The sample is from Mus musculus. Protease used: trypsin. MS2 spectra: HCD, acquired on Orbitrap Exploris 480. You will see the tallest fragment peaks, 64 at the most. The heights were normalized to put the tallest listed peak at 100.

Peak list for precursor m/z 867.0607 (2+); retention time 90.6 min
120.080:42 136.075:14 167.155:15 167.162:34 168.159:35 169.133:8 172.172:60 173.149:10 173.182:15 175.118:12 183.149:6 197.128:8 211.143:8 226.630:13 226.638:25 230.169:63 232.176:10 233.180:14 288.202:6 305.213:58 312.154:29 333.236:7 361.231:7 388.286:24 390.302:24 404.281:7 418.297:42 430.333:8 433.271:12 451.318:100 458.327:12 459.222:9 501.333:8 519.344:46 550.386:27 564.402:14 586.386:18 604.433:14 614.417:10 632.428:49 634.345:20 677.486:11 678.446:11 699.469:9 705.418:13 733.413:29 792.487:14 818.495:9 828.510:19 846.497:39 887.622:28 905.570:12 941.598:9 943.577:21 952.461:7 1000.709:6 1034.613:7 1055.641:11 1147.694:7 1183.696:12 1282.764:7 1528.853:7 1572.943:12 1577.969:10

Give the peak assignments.
451.318 → y1
564.402 → y2
677.486 → y3
887.622 → y5
1000.709 → y6
550.386 → y7++
433.271 → b1
634.345 → b3
733.413 → b4
846.497 → b5
705.418 → a4
305.213 → cleaved tag

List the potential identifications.
(tmtpro)-QSNVLPIIIK(tmtpro)
Reliability: 0.99

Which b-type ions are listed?
b1, b3, b4 and b5.